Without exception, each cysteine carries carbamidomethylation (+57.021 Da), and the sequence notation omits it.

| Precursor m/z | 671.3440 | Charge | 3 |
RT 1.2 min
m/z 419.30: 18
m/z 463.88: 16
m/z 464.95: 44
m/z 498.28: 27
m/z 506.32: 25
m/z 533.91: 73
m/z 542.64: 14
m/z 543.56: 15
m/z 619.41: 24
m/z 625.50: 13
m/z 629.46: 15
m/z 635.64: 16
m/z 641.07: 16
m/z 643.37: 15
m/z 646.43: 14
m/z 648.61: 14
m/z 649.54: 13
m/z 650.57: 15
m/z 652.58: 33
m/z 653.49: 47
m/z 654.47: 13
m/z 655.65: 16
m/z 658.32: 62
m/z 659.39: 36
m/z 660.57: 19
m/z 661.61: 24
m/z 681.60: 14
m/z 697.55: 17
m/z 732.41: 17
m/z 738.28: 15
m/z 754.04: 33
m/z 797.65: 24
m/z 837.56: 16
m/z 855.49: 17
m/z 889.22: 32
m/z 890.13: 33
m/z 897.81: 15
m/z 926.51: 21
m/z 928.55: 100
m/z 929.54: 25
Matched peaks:
m/z 419.30: y3
m/z 506.32: y4
m/z 619.41: y5
m/z 732.41: y6
m/z 928.55: y8
m/z 464.95: y8++
m/z 855.49: b8
m/z 926.51: b9
m/z 463.88: b9++
m/z 641.07: b13++
m/z 697.55: b14++
m/z 754.04: b15++
m/z 797.65: b16++
m/z 498.28: b10-H2O++
m/z 533.91: b11-H2O++
m/z 643.37: a6
m/z 929.54: y8 iso1
ID: ANIDEQALASAPVIISEDR
Match confidence: 0.99
Also possible: n/a
Formula: C85H142N24O32; Intensity explained: 51%; Bonds covered: 7 of 18; Precursor neutral mass: 2011.010 Da; Order taken from the database: A1-L8, S10-A11, P12-V13, E17-R19

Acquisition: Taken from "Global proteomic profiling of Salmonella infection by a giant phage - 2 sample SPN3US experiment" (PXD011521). Protease used: trypsin. Which instrument? LTQ Orbitrap Velos. MS2 resolution: low (0.5 m/z tolerance).